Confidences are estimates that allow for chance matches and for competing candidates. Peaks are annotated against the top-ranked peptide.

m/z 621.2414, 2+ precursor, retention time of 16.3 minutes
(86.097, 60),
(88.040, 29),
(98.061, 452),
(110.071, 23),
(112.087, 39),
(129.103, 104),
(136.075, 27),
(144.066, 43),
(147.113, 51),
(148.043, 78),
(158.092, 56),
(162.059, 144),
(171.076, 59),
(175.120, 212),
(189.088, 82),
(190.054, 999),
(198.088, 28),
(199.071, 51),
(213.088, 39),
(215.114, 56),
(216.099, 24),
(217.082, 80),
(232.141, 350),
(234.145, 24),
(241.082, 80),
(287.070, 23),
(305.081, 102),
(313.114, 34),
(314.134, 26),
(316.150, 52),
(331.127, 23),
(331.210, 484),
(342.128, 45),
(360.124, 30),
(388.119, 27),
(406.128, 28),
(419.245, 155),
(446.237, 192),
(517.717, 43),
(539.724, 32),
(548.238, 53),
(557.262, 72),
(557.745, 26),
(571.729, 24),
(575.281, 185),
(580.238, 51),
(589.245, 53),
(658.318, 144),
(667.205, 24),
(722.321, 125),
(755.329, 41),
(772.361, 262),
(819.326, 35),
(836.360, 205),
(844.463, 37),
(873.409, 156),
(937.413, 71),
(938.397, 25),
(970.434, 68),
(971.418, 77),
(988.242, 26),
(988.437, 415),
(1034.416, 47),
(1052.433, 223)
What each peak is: 175.12 y1, 232.14 y2, 331.21 y3, 446.24 y4, 575.28 y5, 722.32 y6, 836.36 y7, 937.41 y8, 1052.43 y9, 190.05 b1, 305.08 b2, 406.13 b3, 667.21 b5, 158.09 y1-NH3, 215.11 y2-NH3, 658.32 y6-CH4SO, 772.36 y7-CH4SO, 819.33 y7-NH3, 873.41 y8-CH4SO, 988.44 y9-CH4SO, 1034.42 y9-H2O, 517.72 y9-H2O++, 241.08 b2-CH4SO, 287.07 b2-H2O, 342.13 b3-CH4SO, 388.12 b3-H2O, 162.06 a1, 589.25 parent-CH4SO++, 189.09 internal-DT-CO, 198.09 internal-TN-H2O, 199.07 internal-DT-H2O, 216.10 internal-TN, 217.08 internal-DT, 313.11 internal-DTN-H2O, 331.13 internal-DTN, 88.04 Imm-D, 112.09 Imm-R-NH3
Proposed sequence: [Acetyl]-M[Oxidation]DTNM[Oxidation]EDVGR [0.99]
Chemical formula: C46H76N14O22S2; Mass error: -1.4 ppm; Intensity explained: 75%; Cleavages seen: 9 of 9; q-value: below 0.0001; Protein match: Serine/threonine-protein phosphatase (FUG_LOCUS350182, A0A2H3FDA5); Position in protein: 1-10; Measured neutral mass: 1240.468 Da

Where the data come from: The specimen is from Fusarium graminearum. Sample details: extract: stress granule-enriched fraction. Peptides were generated by digestion with trypsin. Note that the instrument was Q Exactive.